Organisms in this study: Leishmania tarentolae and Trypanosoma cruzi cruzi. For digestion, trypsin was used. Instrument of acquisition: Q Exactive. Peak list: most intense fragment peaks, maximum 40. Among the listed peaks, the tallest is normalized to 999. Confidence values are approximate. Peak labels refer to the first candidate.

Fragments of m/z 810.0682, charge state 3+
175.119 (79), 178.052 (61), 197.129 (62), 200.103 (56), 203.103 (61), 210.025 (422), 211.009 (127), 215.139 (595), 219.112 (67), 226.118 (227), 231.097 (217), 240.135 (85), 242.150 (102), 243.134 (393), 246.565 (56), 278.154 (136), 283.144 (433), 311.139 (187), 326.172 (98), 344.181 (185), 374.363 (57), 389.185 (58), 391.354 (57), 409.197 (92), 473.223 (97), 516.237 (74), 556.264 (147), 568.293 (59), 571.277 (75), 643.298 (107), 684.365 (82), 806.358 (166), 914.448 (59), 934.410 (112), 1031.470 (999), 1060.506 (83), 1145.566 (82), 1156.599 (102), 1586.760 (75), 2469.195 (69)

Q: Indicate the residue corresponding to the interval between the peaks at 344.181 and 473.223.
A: The residue mass of glutamate (E) is 129.043, which matches the gap of 129.042.

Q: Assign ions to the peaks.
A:
y8	1031.470
a2	215.139
b2	243.134
internal PQ	226.118
internal ET	231.097
b3	344.181
y6	806.358
y4	556.264
y2	278.154
y7	934.410
y5	643.298
b10	1156.599
internal LQ	242.150
b3-H2O	326.172
b4	473.223
y3	409.197
y13	1586.760
y8²⁺	516.237
internal ET-CO	203.103
b5-H2O	568.293
internal PQY	389.185
internal AQ	200.103

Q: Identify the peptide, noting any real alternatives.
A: {"LETELQKAQDQLPQYSFMMK": "confident, 99%"}